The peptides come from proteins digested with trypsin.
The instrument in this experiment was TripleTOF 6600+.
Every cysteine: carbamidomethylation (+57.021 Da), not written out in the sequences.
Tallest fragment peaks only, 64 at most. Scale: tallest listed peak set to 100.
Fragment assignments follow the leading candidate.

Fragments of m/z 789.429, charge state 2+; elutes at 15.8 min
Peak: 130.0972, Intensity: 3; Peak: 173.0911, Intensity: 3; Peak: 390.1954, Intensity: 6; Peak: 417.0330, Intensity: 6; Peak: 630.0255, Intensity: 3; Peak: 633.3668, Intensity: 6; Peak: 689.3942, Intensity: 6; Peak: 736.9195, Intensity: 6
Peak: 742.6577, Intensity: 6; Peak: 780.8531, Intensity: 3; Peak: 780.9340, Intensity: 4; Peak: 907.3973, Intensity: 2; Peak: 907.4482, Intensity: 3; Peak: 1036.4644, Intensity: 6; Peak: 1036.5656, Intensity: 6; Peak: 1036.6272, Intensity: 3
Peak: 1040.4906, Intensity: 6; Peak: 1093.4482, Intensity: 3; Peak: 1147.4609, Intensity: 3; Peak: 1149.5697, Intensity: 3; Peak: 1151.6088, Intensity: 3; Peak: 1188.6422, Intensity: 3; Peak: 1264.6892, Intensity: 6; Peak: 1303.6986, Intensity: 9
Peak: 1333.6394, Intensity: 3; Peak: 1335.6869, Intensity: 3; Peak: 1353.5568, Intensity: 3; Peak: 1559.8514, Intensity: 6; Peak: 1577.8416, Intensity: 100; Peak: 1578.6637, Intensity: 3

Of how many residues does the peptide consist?
The peptide is 13 residues long.

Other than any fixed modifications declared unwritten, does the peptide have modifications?
Nope.

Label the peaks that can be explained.
390.1954 -> y3+; 1036.5656 -> y8+; 1151.6088 -> y9+; 1264.6892 -> y10+; 689.3942 -> y11++; 1188.6422 -> b10+; 1303.6986 -> b11+; 173.0911 -> a2+

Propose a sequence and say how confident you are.
EAILDLNKYKDQK
Estimated probability: 0.99

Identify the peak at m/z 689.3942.
The annotation at m/z 689.3942 is y11++, which stands for the last 11 residues (ILDLNKYKDQK), charge 2+.